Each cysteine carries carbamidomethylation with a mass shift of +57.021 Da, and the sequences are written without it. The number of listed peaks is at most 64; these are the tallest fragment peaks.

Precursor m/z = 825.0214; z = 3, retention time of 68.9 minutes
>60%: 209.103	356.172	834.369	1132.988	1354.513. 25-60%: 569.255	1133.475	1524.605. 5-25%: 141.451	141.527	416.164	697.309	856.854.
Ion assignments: y4 = 569.255, y5 = 697.309, y6 = 834.369, y10 = 1354.513, y12 = 1524.605, y14^2+ = 856.854, y18^2+ = 1132.988, b2 = 209.103, b3 = 356.172
Best hit: AHFYLESTGICEACHQSCFR
Confidence: probable, 90%
Modified residues: only the fixed ones
Calculated mass: 2472.0409 Da
Precursor mass error: +0.6 ppm
Bond coverage: 8 of 19
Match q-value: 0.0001
Protein: Extracellular matrix organizing protein FRAS1 (FRAS1, Q86XX4)
Residues: 701-720
Precursor neutral mass: 2472.042 Da
Order taken from the database: A1-H2, Y4-E6, S7-T8, G9-I10, C11-C14, S17-R20

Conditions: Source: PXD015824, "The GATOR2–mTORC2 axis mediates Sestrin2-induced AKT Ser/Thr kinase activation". The sample under study is from Homo sapiens. Recorded for this sample: strain: HepG2; material: cell lysate; extract: anti-Flag pull-down; time: 24 h after adenovirus. Protein digestion was performed with trypsin. The mass spectrometer used was Orbitrap Fusion, with HCD as the fragmentation method.